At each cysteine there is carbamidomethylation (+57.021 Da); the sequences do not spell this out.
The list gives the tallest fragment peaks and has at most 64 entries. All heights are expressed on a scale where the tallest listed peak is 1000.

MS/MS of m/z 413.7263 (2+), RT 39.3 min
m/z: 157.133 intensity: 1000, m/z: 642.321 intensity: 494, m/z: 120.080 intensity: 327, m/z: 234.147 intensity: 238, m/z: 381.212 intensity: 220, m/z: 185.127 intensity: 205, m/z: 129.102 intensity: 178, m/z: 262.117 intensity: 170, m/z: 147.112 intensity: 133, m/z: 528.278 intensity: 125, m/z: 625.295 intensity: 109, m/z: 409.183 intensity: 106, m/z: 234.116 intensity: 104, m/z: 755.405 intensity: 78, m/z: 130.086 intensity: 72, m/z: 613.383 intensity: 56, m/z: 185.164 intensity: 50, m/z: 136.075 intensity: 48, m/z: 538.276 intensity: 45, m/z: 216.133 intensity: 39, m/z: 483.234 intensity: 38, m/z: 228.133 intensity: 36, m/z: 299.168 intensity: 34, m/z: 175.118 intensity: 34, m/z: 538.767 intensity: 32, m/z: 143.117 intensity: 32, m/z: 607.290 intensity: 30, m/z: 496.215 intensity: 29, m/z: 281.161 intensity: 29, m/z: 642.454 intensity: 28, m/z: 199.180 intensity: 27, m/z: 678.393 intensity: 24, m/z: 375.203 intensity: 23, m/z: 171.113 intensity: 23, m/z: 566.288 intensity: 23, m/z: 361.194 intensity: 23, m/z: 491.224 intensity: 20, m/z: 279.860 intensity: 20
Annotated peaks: 147.11 y1 +K, 234.15 y2 +S, 381.21 y3 +F, 528.28 y4 +F, 642.32 y5 +N, 755.41 y6 +L, 185.13 b2 +AL, 299.17 b3 +N, 129.10 y1-H2O, 130.09 y1-NH3, 216.13 y2-H2O, 625.30 y5-NH3, 281.16 b3-H2O, 157.13 a2, 228.13 int. LN, 262.12 int. NF, 375.20 int. LNF, 409.18 int. NFF, 496.22 int. NFFS, 120.08 imm(F)
Proposed peptide: ALNFFSK
P(correct): 99%
Modifications: none
Calculated mass: 825.4385 Da
Precursor error: -0.5 ppm
Matched intensity: 85%
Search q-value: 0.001
Organism: Caenorhabditis elegans
Precursor neutral mass: 825.438 Da

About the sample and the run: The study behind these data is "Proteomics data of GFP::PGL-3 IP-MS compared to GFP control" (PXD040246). Sample from Caenorhabditis elegans. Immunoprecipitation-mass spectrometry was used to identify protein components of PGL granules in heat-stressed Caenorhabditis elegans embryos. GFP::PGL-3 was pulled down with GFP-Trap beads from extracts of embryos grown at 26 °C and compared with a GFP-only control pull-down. Experimental condition: material: embryos; treatment: heat stress (26 °C); extract: GFP-Trap immunoprecipitation. The protease used was trypsin. Instrument: Orbitrap Exploris 480, HCD.